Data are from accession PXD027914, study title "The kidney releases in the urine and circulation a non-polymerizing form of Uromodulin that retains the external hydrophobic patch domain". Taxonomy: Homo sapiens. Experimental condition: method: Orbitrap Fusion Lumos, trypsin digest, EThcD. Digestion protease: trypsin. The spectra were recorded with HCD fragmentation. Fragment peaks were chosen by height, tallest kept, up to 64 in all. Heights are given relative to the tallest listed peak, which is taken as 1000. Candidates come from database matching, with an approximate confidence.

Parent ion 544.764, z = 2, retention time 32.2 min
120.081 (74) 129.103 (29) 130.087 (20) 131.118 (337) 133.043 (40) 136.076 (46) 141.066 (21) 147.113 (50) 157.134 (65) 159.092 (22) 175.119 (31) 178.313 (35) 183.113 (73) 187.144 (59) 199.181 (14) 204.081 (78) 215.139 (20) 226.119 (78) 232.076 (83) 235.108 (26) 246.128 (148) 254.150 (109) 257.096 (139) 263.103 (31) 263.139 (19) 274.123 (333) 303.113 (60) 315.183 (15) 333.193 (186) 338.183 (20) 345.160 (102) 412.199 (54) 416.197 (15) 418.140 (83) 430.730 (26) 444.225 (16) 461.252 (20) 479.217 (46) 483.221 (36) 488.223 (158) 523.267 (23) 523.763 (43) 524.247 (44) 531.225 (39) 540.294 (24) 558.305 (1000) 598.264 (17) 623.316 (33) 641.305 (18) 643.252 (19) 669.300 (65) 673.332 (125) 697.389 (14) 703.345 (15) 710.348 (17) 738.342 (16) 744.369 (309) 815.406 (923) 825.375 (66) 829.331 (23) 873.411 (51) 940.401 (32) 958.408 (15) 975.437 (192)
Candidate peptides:
* LC[Carbamidomethyl]AADPQWK [confident, 99%]
Formula: C48H73N13O14S | Monoisotopic mass: 1087.5121 Da | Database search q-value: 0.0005 | From protein: Urokinase-type plasminogen activator (PLAU, P00749) | Organism: Homo sapiens | Termini: one end was not made by the enzyme | Residues whose order the peaks leave open: none
Identified fragments: 147.113 -> y(1)+; 333.193 -> y(2)+; 461.252 -> y(3)+; 558.305 -> y(4)+; 673.332 -> y(5)+; 744.369 -> y(6)+; 815.406 -> y(7)+; 975.437 -> y(8)+; 488.223 -> y(8)++; 274.123 -> b(2)+; 345.160 -> b(3)+; 416.197 -> b(4)+; 531.225 -> b(5)+; 129.103 -> y(1)-H2O+; 130.087 -> y(1)-NH3+; 315.183 -> y(2)-H2O+; 444.225 -> y(3)-NH3+; 540.294 -> y(4)-H2O+; 958.408 -> y(8)-NH3+; 479.217 -> y(8)-H2O++; 246.128 -> a(2)+; 204.081 -> int C[Carbamidomethyl]A-CO; 226.119 -> int PQ; 232.076 -> int C[Carbamidomethyl]A; 303.113 -> int C[Carbamidomethyl]AA; 412.199 -> int PQW; 418.140 -> int C[Carbamidomethyl]AAD; 133.043 -> imm(C(cam)); 159.092 -> imm(W)